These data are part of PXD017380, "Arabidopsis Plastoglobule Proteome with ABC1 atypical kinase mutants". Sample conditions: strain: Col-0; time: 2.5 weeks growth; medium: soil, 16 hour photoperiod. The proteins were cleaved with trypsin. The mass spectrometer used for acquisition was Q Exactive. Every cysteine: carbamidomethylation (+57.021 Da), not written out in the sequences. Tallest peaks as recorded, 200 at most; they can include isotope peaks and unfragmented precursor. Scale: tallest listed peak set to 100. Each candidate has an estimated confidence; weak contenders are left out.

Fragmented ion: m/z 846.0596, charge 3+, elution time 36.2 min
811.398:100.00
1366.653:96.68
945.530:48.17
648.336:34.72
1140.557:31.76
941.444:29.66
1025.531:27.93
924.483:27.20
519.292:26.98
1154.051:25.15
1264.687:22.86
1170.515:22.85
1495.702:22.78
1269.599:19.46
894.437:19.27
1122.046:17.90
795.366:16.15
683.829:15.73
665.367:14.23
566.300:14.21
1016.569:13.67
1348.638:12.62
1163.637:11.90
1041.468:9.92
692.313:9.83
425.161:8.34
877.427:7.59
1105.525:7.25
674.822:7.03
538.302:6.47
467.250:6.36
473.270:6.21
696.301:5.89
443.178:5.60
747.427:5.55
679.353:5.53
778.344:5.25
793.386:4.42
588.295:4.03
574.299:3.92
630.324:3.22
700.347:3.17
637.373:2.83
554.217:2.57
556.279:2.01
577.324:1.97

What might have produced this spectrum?
NDPPTGNVVM(ox)EPEDTLYEGSISR
Assignment confidence: firm, 99%
Lower-ranked matches: none found

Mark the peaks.
519.292 y5; 648.336 y6 +E; 811.398 y7 +Y; 924.483 y8 +L; 1025.531 y9 +T; 1140.557 y10 +D; 1269.599 y11 +E; 1366.653 y12 +P; 683.829 y12^2+; 1495.702 y13 +E; 1105.525 y20^2+; 1154.051 y21^2+ +P; 696.301 b7; 795.366 b8 +V; 894.437 b9 +V; 1041.468 b10 +M(ox); 1170.515 b11 +E; 630.324 y6-18; 793.386 y7-18; 1348.638 y12-18; 674.822 y12-18^2+; 1122.046 y21-64^2+; 778.344 b8-17; 443.178 internal PEDT; 566.300 internal PPTGNV
Likely co-fragmented peptide: VETGM(ox)IKPGM(ox)VVTFAPTGLTTEVK (3+, m/z 846.78): 577.324 y5; 747.427 y7; 945.530 y9; 1016.569 y10; 1163.637 y11; 1264.687 y12